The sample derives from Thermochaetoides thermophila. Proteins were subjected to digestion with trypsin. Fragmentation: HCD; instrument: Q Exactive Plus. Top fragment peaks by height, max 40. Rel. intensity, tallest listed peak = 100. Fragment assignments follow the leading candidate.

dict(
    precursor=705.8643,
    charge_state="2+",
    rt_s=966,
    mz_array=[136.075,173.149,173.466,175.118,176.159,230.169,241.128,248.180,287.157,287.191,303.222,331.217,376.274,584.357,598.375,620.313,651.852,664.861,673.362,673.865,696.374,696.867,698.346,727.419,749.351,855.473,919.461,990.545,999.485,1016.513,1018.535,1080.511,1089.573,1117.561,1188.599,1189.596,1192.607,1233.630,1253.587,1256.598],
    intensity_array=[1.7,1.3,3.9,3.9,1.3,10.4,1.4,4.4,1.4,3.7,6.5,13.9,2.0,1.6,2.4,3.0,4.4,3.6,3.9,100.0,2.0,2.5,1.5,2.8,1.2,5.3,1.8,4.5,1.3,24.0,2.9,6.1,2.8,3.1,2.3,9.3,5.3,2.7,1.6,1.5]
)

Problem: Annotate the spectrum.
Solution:
ion	m/z
y1 +R	175.118
y9	1080.511
b1 +[+229.1629]-T	331.217
b4 +PGL	598.375
b5 +E	727.419
b6 +Q	855.473
b7 +Y	1018.535
b8 +A	1089.573
y5-CH4SO	620.313
y6-CH4SO	749.351
y8-CH4SO	919.461
y9-CH4SO	1016.513
a1	303.222
a7	990.545
parent-CH4SO++	673.865
immonium Y	136.075
intact tag	230.169

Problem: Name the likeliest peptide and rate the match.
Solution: [+229.1629]-TPGLEQYAM[+15.9949]R
Certainty: almost certain, 99%
Other contenders: none in contention

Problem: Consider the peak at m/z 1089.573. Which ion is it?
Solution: m/z: 1089.573 | Ion: b8 | Description: the first 8 residues (TPGLEQYA), charge 1+